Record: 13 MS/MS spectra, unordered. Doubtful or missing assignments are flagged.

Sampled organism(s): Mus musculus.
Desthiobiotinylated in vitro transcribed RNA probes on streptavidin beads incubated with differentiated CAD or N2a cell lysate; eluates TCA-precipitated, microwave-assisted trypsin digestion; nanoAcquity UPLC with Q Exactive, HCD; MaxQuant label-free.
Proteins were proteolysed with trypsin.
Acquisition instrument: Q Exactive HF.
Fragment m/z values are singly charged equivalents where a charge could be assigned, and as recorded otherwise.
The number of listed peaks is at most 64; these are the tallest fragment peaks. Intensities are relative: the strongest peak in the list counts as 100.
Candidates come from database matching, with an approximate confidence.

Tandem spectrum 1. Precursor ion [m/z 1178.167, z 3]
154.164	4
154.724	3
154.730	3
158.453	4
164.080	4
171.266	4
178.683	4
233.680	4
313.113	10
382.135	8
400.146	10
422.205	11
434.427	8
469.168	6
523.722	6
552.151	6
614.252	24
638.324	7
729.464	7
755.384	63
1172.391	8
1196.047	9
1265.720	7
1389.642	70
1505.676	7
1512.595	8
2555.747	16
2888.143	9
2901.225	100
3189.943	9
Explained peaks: 2901.23 y27; 1389.64 y13; 755.38 y7; 614.25 b7-H2O; 422.21 y4; 400.15 b5-NH3; 313.11 b4-NH3
ID: QGSGSSQPMEVQEGYGFGSDDPYSSAEPHVSGMK (prob. 60%); something unlisted (prob. 40%)
Observed mass: 3531.479 Da

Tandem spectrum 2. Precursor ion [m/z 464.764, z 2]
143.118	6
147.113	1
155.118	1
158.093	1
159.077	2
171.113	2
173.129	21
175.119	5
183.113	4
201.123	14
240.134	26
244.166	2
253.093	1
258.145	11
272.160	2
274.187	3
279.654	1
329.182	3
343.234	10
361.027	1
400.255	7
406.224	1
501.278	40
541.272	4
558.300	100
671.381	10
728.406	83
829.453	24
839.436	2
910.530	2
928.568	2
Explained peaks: 558.30 y6; 728.41 y8; 501.28 y5; 240.13 b3-H2O; 829.45 y9; 173.13 a2; 201.12 b2; 258.15 b3; 671.38 y7; 143.12 int GI-CO; 175.12 y1; 183.11 b2-H2O; 541.27 y6-NH3; 329.18 int TGIG; 159.08 int TG; 272.16 int TGI; 171.11 int GI; 279.65 y6++; 406.22 y9-H2O++; 158.09 y1-NH3
ID: VTGIGPSAAR (prob. 99%)
Bonds covered: 6 of 9
Observed mass: 927.513 Da

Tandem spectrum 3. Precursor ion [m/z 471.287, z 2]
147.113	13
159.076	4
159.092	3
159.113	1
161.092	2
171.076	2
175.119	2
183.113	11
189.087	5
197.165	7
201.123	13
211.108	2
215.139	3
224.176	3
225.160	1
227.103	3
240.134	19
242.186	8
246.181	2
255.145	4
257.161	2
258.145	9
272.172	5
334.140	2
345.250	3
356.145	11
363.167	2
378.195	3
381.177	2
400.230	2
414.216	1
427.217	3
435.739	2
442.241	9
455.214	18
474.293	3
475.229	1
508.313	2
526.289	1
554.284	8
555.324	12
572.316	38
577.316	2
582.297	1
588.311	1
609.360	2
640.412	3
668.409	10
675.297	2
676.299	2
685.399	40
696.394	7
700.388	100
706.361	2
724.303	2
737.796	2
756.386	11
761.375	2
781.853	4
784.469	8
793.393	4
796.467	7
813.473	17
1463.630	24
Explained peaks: 700.39 y6; 455.21 int PEEV; 813.47 y7; 147.11 y1; 356.15 int PEE; 554.28 int PEEVV; 242.19 b2; 696.39 b6; 224.18 b2-H2O; 345.25 y3; 474.29 y4; 246.18 y2; 225.16 b2-NH3
ID: KLPEEVVK (prob. 99%)
Bonds covered: 6 of 7
Observed mass: 940.559 Da

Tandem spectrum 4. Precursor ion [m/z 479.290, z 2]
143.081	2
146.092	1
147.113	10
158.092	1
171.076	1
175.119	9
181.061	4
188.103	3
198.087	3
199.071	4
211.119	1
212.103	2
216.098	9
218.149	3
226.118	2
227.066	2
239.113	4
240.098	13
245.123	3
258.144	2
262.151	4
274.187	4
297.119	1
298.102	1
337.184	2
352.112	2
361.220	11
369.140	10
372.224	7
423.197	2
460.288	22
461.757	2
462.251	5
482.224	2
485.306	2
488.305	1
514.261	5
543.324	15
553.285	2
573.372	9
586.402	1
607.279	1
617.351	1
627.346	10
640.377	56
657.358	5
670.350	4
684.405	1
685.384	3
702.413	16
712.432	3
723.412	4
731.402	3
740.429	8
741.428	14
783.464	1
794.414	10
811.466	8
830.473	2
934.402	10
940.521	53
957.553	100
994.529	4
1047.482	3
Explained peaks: 147.11 y1; 627.35 b5; 740.43 b6; 811.47 b7; 514.26 b4; 218.15 y2; 712.43 a6
ID: VREEILAK (prob. 90%)
Bonds covered: 4 of 7
Observed mass: 956.565 Da

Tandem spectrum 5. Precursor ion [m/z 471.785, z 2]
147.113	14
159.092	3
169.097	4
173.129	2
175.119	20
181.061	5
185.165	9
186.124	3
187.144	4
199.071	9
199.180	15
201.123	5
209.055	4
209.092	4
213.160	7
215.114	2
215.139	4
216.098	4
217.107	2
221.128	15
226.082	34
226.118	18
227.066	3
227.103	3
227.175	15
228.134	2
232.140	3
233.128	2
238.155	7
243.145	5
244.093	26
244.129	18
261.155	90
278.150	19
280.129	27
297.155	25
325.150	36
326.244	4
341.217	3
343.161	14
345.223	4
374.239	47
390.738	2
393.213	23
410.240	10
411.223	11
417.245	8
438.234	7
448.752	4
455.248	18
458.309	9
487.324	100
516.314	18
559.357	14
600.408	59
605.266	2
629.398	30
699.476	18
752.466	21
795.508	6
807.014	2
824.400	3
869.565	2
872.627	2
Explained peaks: 487.32 y4; 261.16 y2; 600.41 y5; 374.24 y3; 325.15 b3-H2O; 226.08 b2-H2O; 244.09 b2; 244.13 y2-NH3; 699.48 y6; 199.18 int IL-CO; 227.18 int IL; 343.16 b3; 147.11 y1; 185.17 int VI-CO; 213.16 int VI; 438.23 b4-H2O; 243.15 y2-H2O; 216.10 a2; 326.24 int VIL; 341.22 int LIN; 227.07 b2-NH3; 228.13 int IN
ID: ENVILINK (prob. 99%)
Bonds covered: 6 of 7
Observed mass: 941.555 Da

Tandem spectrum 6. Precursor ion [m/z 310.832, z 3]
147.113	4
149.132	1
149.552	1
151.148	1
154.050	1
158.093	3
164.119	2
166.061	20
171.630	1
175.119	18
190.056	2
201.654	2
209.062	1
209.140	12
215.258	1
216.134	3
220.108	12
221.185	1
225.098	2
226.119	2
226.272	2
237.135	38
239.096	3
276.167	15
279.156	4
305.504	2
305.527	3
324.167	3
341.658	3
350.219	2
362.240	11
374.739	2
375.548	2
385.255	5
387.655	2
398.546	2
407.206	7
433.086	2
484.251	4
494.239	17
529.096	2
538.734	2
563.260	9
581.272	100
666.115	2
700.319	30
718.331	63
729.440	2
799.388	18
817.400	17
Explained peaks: 581.27 y5; 718.33 y6; 237.14 int VH; 700.32 y6-H2O; 799.39 y7-H2O; 175.12 y1; 494.24 y4; 817.40 y7; 276.17 y2; 209.14 int VH-CO; 563.26 y5-H2O; 407.21 y3; 324.17 int VHS; 158.09 y1-NH3; 350.22 b3; 225.10 int HS
ID: IVHSSMTR (prob. 99%)
Bonds covered: 7 of 7
Observed mass: 929.474 Da

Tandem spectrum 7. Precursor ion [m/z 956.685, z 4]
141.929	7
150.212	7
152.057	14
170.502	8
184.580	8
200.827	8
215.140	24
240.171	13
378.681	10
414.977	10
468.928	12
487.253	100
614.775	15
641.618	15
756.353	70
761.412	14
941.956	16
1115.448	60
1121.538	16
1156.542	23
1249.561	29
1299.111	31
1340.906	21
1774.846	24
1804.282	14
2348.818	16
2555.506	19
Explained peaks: 487.25 y4; 756.35 y7; 1115.45 b10; 215.14 a2; 941.96 y17++; 378.68 y7++
ID: EIAEQADEDNIVDAAENNSGEQRPMEIVPGDPENK (prob. 60%); something unlisted (prob. 40%)
Observed mass: 3822.711 Da

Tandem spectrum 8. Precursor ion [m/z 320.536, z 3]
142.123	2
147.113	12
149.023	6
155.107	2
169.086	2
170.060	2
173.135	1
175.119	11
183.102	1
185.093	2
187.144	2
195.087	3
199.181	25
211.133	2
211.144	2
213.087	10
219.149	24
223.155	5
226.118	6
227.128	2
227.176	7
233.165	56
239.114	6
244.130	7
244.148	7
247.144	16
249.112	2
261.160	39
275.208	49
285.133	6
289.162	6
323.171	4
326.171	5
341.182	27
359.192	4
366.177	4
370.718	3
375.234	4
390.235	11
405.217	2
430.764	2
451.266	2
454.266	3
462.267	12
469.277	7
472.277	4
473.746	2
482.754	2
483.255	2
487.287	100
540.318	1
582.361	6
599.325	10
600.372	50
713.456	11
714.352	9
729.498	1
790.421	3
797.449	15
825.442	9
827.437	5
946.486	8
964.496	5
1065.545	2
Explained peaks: 487.29 y4; 233.17 int FL-CO; 600.37 y5; 275.21 y2; 261.16 int FL; 341.18 int PDK; 199.18 int LL-CO; 219.15 a2; 247.14 b2; 147.11 y1; 390.24 y3; 713.46 y6; 213.09 int PD; 469.28 y4-H2O; 244.15 y4++; 244.13 int DK; 227.18 int LL; 582.36 y5-H2O; 326.17 int LPD; 454.27 int LPDK; 211.14 int LP; 430.76 y7++; 185.09 int PD-CO
ID: VFLLPDKK (prob. 99%)
Bonds covered: 7 of 7
Observed mass: 958.586 Da

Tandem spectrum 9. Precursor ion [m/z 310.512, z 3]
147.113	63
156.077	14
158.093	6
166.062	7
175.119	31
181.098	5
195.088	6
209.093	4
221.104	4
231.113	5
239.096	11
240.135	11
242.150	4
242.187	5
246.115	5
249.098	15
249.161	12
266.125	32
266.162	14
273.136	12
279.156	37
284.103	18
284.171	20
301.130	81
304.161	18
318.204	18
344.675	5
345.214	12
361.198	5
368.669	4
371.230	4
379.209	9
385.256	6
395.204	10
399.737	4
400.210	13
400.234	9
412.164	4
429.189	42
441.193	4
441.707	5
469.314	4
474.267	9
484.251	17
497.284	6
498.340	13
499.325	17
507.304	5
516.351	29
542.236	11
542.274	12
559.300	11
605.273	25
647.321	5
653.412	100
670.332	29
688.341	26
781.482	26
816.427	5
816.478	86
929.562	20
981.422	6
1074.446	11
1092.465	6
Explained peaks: 147.11 y1; 670.33 y5-H2O; 688.34 y5; 284.17 y2; 266.16 y2-H2O; 400.21 y6-NH3++; 542.27 y4-NH3; 559.30 y4; 395.20 y3-NH3; 242.19 b2; 344.68 y5++; 371.23 b3
ID: LKEFQHK (prob. 99%)
Bonds covered: 4 of 6
Observed mass: 928.514 Da

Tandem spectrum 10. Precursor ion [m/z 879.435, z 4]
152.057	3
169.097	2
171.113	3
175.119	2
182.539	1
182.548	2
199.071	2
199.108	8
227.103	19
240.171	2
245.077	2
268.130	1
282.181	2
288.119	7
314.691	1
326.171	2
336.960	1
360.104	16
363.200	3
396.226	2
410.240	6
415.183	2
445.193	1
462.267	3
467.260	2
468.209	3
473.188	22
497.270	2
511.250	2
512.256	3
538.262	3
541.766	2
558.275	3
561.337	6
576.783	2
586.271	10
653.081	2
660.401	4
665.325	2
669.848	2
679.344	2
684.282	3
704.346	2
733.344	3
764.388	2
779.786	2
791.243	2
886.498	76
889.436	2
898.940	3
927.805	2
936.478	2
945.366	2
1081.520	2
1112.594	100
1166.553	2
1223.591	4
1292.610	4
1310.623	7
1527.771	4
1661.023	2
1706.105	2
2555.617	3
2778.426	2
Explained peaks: 1112.59 y10; 886.50 y8; 227.10 int EP; 199.11 int TP; 288.12 b3; 1310.62 b14; 561.34 y5; 410.24 int PALQ; 660.40 y6; 1292.61 b14-H2O; 1223.59 b13; 462.27 y4; 363.20 y3; 171.11 int GL; 326.17 int PEV; 396.23 int PGLQ; 282.18 int PAL; 1081.52 b11; 415.18 int PTSE; 889.44 y17-H2O++; 169.10 int PA; 511.25 int PGLQD; 665.33 b7-H2O; 175.12 y1; 467.26 int PALQG
ID: EGTPGLQDSPVAASPALQGPDPTSEPEPEVVVTSR (prob. 90%)
Bonds covered: 11 of 34
Observed mass: 3513.711 Da

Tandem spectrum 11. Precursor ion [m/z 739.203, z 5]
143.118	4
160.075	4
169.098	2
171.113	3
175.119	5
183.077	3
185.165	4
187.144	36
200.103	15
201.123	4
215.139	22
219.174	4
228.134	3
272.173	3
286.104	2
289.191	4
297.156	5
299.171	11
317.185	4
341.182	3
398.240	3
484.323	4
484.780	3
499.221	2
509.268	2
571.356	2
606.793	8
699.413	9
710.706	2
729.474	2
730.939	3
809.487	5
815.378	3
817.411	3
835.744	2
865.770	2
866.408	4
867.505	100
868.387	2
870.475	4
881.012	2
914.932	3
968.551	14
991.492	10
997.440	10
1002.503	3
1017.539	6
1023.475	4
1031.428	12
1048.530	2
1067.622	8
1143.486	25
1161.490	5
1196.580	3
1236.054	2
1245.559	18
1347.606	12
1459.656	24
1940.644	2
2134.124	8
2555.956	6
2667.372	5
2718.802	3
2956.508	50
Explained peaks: 867.51 y8; 200.10 b2; 968.55 y9; 299.17 b3; 699.41 y6; 1067.62 y10; 175.12 y1; 297.16 int PAQ; 809.49 b8; 484.32 y4; 398.24 b4; 183.08 b2-NH3; 484.78 y9++; 571.36 y5
ID: AQVVLQAVTAVQTANTPLSGTTVSESAVTPAQSPVLR (prob. 90%)
Bonds covered: 11 of 36
Observed mass: 3690.979 Da

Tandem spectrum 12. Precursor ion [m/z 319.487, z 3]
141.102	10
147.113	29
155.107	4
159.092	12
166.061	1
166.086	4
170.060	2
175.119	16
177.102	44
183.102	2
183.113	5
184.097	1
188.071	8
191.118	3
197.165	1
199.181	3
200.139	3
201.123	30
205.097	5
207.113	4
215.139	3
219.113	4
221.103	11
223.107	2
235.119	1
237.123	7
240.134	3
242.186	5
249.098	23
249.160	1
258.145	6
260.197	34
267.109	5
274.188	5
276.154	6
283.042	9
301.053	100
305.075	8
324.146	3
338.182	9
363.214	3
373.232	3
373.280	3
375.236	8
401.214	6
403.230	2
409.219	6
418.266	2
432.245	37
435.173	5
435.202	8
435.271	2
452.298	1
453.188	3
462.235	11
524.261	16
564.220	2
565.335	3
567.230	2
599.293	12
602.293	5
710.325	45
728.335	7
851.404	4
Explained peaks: 710.33 y5-H2O; 201.12 a2; 147.11 y1; 599.29 y4; 159.09 W immonium; 462.24 y3; 728.34 y5; 276.15 y2; 258.15 y2-H2O; 453.19 int EHW; 223.11 y3-NH3++
ID: DLEHWEK (prob. 99%)
Bonds covered: 5 of 6
Observed mass: 955.439 Da

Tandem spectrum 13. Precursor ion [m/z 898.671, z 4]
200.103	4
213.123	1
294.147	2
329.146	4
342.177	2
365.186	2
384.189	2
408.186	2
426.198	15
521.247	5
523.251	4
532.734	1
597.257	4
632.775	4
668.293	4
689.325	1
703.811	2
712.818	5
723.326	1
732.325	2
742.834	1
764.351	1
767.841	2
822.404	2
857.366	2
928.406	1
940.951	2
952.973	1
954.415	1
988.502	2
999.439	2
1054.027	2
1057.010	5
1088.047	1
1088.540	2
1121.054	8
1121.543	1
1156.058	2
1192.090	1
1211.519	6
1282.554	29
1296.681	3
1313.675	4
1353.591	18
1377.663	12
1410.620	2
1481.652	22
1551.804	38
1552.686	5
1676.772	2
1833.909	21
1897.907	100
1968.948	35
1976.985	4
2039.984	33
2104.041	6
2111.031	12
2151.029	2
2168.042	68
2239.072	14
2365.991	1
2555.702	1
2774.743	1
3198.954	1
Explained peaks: 1897.91 y19; 2168.04 y23; 1968.95 y20; 2039.98 y21; 1282.55 b15; 1481.65 b18; 1833.91 y19-CH4SO; 1353.59 b16; 426.20 b5; 2239.07 y24; 1377.66 y14; 2111.03 y22; 2104.04 y23-CH4SO; 1211.52 b14; 1552.69 b19; 521.25 int PASQH; 523.25 b6; 329.15 b4; 200.10 int AAG; 1313.68 y14-CH4SO; 940.95 y19-NH3++; 2151.03 y23-NH3; 294.15 y2; 408.19 b5-H2O; 384.19 int PASQ; 822.40 y7; 365.19 y3; 764.35 b9
ID: SSGPPPPSGSSGSEAAAGAAAPASQHPATGTGAVQTEAM[+15.9949]K (prob. 90%)
Bonds covered: 16 of 39
Observed mass: 3590.655 Da